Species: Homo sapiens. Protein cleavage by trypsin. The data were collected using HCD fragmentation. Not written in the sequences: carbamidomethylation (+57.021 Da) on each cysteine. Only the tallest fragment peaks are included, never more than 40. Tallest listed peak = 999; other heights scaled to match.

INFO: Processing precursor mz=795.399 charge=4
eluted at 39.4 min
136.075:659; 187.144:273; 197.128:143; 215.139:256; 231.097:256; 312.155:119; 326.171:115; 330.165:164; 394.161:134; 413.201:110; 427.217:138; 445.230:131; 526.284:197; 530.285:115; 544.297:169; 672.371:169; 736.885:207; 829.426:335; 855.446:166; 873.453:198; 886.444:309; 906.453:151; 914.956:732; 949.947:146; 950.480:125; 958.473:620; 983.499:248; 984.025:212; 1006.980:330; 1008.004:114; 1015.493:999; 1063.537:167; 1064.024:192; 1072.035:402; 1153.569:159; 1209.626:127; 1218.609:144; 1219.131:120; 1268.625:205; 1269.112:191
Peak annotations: [(530.29, "y9++"), (672.37, "y12++"), (736.89, "y13++"), (829.43, "y15++"), (886.44, "y16++"), (914.96, "y17++"), (958.47, "y18++"), (1015.49, "y19++"), (1072.04, "y20++"), (1153.57, "y21++"), (1268.63, "y23++"), (215.14, "b2"), (445.23, "b4"), (544.30, "b5"), (873.45, "b8"), (906.45, "y17-NH3++"), (983.50, "y19-CH4SO++"), (1006.98, "y19-NH3++"), (197.13, "b2-H2O"), (326.17, "b3-H2O"), (427.22, "b4-H2O"), (526.28, "b5-H2O"), (855.45, "b8-H2O"), (187.14, "a2"), (231.10, "int(TE)"), (312.16, "int(ETV-H2O)"), (330.17, "int(ETV)"), (394.16, "int(TEY)"), (136.08, "Imm-Y")]
Top candidate: LTETVVTEYLNSGNANEAVNGVREM[Oxidation]RAPK 0.99
Intensity explained: 83%
Protein's organism: Homo sapiens
Residues whose order the peaks leave open: L1-T2, E3-T4, T7-E8, A15-N16, A18-N20, G21-K29